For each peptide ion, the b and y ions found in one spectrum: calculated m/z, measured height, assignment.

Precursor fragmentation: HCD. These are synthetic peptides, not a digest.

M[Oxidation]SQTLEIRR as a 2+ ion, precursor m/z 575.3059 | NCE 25
175.1190	100	y1
235.0747	16	b2
363.1333	25	b3
444.3041	94	y3
458.2722	20	y7++
464.1810	18	b4
501.7882	42	y8++
573.3467	22	y4
686.4308	26	y5
706.3076	29	b6
787.4785	22	y6
975.4928	65	b8
1002.5691	24	y8

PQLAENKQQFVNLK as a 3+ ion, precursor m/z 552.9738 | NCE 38
147.1128	32	y1
226.1186	100	b2
260.1969	22	y2
339.2027	24	b3
374.2398	30	y3
391.2138	2	b7++
410.2398	9	b4
473.3082	16	y4
502.7980	4	y8++
519.2723	2	b9++
539.2824	9	b5
559.8195	4	y9++
620.3766	19	y5
624.3408	2	y10++
642.3408	2	b11++
653.3253	5	b6
659.8593	5	y11++
716.4014	4	y12++
748.4352	15	y6
781.4203	2	b7
876.4938	13	y7
909.4789	2	b8
1004.5887	4	y8
1118.6317	4	y9
1247.6743	2	y10
1318.7114	2	y11

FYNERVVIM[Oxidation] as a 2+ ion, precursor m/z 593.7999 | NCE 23
166.0532	94	y1
279.1373	86	y2
311.1390	29	b2
378.2057	9	y3
405.2007	2	b6++
425.1819	6	b3
438.7340	3	y7++
454.7349	10	b7++
477.2741	3	y4
511.2769	9	b8++
520.2657	7	y8++
554.2245	2	b4
633.3752	9	y5
710.3256	6	b5
762.4178	14	y6
809.3940	16	b6
876.4608	90	y7
908.4625	91	b7
1021.5466	100	b8
1039.5240	9	y8

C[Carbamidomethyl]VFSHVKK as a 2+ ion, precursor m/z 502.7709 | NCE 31
147.1128	28	y1
260.1064	33	b2
275.2078	18	y2
373.2214	4	y6++
374.2762	9	y3
407.1747	5	b3
422.7556	2	y7++
511.3351	11	y4
598.3671	23	y5
631.2657	10	b5
730.3341	15	b6
745.4355	100	y6
844.5040	10	y7
858.4291	7	b7

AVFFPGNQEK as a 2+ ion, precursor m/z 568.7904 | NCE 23
147.1128	1	y1
171.1128	17	b2
276.1554	1	y2
318.1812	34	b3
336.6692	16	y6++
410.2034	5	y7++
465.2496	8	b4
483.7376	11	y8++
518.2569	1	y4
533.2719	1	y9++
562.3024	1	b5
575.2784	4	y5
672.3311	100	y6
819.3995	28	y7
861.4254	1	b8
966.4680	35	y8
990.4680	1	b9

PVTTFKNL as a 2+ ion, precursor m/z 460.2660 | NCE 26
132.1019	9	y1
197.1284	54	b2
246.1448	11	y2
298.1761	12	b3
337.6972	2	b6++
374.2398	11	y3
394.7187	8	b7++
399.2238	4	b4
411.7396	1	y7++
521.3082	11	y4
546.2922	6	b5
622.3559	13	y5
674.3872	13	b6
723.4036	100	y6
788.4301	6	b7
822.4720	21	y7

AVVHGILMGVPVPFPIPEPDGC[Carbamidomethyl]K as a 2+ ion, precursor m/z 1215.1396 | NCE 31
147.1128	2	y1
171.1128	3	b2
307.1435	3	y2
364.1649	17	y3
407.2401	18	b4
464.2616	31	b5
479.1919	2	y4
576.2446	54	y5
577.3456	41	b6
690.4297	35	b7
705.2872	2	y6
709.4048	3	b14++
802.3400	100	y7
821.4702	22	b8
878.4917	37	b9
915.4241	2	y8
977.5601	56	b10
1012.4768	29	y9
1074.6128	2	b11
1080.5526	3	y20++
1159.5452	3	y10
1173.6813	14	b12
1256.5980	36	y11
1355.6664	1	y12
1417.8025	6	b14
1452.7191	37	y13
1514.8552	1	b15
1551.7876	2	y14
1608.8091	8	y15
1627.9392	7	b16
1739.8495	4	y16
1852.9336	3	y17
1966.0177	1	y18

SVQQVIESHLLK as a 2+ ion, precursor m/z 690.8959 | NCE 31
147.1128	16	y1
187.1077	37	b2
260.1969	15	y2
315.1663	35	b3
363.7109	1	y6++
373.2809	9	y3
420.2529	4	y7++
443.2249	28	b4
469.7871	4	y8++
504.7591	1	b9++
510.3398	13	y4
533.8164	2	y9++
542.2933	17	b5
561.3011	1	b10++
597.3719	33	y5
597.8457	13	y10++
647.3799	2	y11++
655.3774	2	b6
726.4145	51	y6
784.4199	1	b7
839.4985	100	y7
871.4520	1	b8
938.5670	66	y8
1008.5109	3	b9
1066.6255	41	y9
1121.5950	6	b10
1194.6841	17	y10
1234.6790	4	b11

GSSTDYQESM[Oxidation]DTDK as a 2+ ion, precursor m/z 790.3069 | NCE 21
145.0608	5	b2
147.1128	11	y1
232.0928	2	b3
262.1397	15	y2
333.1405	11	b4
363.1874	16	y3
448.1674	44	b5
478.2144	25	y4
485.1951	1	y8++
566.7268	6	y9++
611.2308	38	b6
624.2402	4	y10++
625.2498	18	y5
674.7641	42	y11++
712.2818	89	y6
718.2801	74	y12++
739.2893	31	b7
761.7961	8	y13++
841.3244	100	y7
868.3319	28	b8
955.3640	6	b9
969.3830	88	y8
1102.3993	7	b10
1132.4463	78	y9
1217.4263	7	b11
1247.4733	49	y10
1318.4740	6	b12
1348.5209	11	y11
1433.5009	10	b13
1435.5530	6	y12

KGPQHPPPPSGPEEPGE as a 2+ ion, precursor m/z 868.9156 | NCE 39
148.0604	6	y1
186.1237	2	b2
205.0819	27	y2
283.1765	1	b3
302.1347	100	y3
411.2350	4	b4
420.2298	7	b8++
431.1772	2	y4
468.7561	1	b9++
512.2722	1	b10++
540.7829	5	b11++
548.2939	58	b5
589.3093	2	b12++
645.3467	18	b6
653.8306	4	b13++
657.2726	1	y6
718.3519	1	b14++
742.3995	8	b7
839.4523	4	b8
898.3788	2	y9
936.5050	1	b9
995.4316	11	y10
1023.5370	2	b10
1080.5585	9	b11
1092.4844	4	y11
1189.5371	3	y12
1306.6538	2	b13
1435.6964	2	b14

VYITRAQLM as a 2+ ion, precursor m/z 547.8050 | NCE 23
150.0583	17	y1
263.1390	56	b2
263.1424	56	y2
376.2231	5	b3
416.7374	15	b7++
416.7391	15	y7++
473.2794	15	b8++
498.2708	6	y8++
618.3392	4	y5
633.3719	6	b5
704.4090	13	b6
719.3868	31	y6
832.4676	100	b7
832.4709	100	y7
945.5516	17	b8
995.5342	13	y8

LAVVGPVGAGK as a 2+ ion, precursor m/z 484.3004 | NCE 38
147.1128	19	y1
185.1284	94	b2
204.1343	11	y2
264.6606	4	y6++
275.1714	10	y3
284.1969	28	b3
332.1928	47	y4
431.2613	6	y5
528.3140	35	y6
585.3355	100	y7
684.4039	49	y8
783.4723	17	y9
854.5094	12	y10